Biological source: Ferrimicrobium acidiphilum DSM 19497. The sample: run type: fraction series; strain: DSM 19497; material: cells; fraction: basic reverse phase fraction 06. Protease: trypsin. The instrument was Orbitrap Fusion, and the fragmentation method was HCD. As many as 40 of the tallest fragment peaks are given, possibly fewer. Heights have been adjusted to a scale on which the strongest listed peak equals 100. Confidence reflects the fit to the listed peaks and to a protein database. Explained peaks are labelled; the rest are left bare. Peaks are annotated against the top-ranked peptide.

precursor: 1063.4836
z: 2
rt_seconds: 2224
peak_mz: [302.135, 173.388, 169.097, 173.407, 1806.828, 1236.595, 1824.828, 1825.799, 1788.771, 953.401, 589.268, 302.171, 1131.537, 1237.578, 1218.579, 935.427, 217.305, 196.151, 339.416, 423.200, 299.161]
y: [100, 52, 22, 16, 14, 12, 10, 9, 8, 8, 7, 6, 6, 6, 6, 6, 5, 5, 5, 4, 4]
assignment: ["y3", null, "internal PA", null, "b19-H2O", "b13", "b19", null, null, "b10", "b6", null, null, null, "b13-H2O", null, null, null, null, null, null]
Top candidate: AIM[Oxidation]DAASGGYGLIDGTDTVPAD
Confidence: uncertain, 60%